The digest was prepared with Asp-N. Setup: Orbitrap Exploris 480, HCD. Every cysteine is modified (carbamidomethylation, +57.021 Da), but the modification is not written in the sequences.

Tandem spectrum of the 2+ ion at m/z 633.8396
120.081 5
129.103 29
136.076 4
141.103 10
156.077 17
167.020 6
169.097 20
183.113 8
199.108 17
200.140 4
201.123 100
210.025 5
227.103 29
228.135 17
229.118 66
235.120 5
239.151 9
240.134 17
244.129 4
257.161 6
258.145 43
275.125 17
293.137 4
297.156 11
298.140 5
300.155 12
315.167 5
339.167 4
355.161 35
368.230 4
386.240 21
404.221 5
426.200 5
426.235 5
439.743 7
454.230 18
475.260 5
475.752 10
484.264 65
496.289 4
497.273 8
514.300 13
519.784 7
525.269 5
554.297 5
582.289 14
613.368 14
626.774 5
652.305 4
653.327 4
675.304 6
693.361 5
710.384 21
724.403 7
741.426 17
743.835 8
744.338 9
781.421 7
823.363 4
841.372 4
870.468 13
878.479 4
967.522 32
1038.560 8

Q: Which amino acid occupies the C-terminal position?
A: Residue: alanine (A).

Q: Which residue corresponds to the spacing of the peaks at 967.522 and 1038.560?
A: It works out to 71.038, which fits alanine (A) (residue mass 71.037).

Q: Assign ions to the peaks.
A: y3 258.145, y4 386.240, y5 514.300, y6 613.368, y7 741.426, y8 870.468, y9 967.522, y9^2+ 484.264, y10 1038.560, y10^2+ 519.784, b2 229.118, b3 300.155, y3-H2O 240.134, y4-H2O 368.230, y5-NH3 497.273, y7-NH3 724.403, y9-H2O^2+ 475.260, y9-NH3^2+ 475.752, a2 201.123, internal AP-CO 141.103, internal AP 169.097, internal PE-CO 199.108, internal QV-CO 200.140, internal PE 227.103, internal QV 228.135, internal QK 257.161, internal APE 298.140, internal PEQ 355.161, internal APEQ 426.200, internal PEQV 454.230, internal PEQVQ 582.289, internal PEQVQK 710.384

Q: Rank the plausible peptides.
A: DIAPEQVQKPAA
P(correct): 99%

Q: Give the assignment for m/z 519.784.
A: m/z 519.784 corresponds to y10^2+, i.e. the last 10 residues (APEQVQKPAA), charge 2+.

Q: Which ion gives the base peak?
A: The annotation at m/z 201.123 is a2, which stands for the first 2 residues (DI), charge 1+, minus CO.

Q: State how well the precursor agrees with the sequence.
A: The deviation from the calculated m/z of 633.8381 is +2.4 ppm.